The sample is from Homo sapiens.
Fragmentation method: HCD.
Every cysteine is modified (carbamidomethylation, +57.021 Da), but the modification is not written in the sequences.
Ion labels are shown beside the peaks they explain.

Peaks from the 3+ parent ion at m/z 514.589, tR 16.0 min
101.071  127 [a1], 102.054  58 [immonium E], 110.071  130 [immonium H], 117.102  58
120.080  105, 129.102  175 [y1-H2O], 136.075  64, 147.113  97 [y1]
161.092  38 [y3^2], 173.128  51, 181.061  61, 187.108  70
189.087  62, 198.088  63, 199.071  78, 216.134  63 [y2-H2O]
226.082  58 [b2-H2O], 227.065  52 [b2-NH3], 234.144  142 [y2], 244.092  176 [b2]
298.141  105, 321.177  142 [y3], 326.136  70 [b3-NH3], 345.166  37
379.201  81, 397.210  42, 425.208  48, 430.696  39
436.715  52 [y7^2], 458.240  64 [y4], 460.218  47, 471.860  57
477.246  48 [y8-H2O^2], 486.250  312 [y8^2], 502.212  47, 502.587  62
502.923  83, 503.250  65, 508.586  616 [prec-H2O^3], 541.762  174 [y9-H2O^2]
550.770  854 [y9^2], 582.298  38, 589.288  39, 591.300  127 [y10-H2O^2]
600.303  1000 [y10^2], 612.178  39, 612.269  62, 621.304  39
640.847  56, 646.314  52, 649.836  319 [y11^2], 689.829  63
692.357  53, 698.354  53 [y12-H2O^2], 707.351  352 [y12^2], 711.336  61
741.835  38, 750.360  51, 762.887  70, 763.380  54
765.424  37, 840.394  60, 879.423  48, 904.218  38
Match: QN(deam)VVEVREEHSSK
Confidence: 98%
Other contenders: n/a
Molecular formula: C63H104N20O25 | Calculated monoisotopic mass: 1540.7481 Da | From protein: Semenogelin-1 (SEMG1, P04279) | Location: 221-233 | Protein's organism: Homo sapiens | Stretches of unproven order: R7-E9